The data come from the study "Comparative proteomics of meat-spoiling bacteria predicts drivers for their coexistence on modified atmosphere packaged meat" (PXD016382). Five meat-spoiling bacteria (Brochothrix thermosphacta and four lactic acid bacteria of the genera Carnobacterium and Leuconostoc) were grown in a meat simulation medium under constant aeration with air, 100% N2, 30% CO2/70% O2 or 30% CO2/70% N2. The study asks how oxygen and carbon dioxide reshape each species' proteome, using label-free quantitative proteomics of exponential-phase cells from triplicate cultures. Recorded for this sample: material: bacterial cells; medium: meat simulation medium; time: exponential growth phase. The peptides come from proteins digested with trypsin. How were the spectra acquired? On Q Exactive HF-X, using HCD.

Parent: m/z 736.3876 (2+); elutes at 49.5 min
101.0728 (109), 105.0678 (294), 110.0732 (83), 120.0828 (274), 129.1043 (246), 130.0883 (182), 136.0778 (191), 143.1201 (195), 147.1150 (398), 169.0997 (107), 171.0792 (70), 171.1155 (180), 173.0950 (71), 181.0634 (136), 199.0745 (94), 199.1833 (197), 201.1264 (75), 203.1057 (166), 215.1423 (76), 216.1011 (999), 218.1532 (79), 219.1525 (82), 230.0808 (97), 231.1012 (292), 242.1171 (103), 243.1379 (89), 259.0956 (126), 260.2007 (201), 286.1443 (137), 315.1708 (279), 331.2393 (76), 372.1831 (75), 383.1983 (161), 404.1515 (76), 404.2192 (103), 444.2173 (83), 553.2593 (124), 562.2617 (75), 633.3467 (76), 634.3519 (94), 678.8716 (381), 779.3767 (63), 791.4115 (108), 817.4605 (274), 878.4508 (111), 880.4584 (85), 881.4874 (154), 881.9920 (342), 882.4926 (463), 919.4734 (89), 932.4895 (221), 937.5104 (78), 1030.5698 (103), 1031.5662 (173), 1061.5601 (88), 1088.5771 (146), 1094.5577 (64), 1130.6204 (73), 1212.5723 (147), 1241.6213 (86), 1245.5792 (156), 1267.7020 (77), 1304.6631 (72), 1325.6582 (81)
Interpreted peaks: y1 = 147.1150, y2 = 260.2007, y3 = 331.2393, y11^2 = 678.8716, b10 = 1212.5723, b11 = 1325.6582, y1-H2O = 129.1043, y1-NH3 = 130.0883, b9-H2O^2 = 562.2617, a2 = 201.1264, immonium F = 120.0828, immonium Y = 136.0778
Peptide call: DIRYDEFTTALK, 90%
Modified residues: none
Precursor error: +17.1 ppm
Share of listed intensity explained: 23%
Organism: Brochothrix thermosphacta
Stretches of unproven order: I2-T9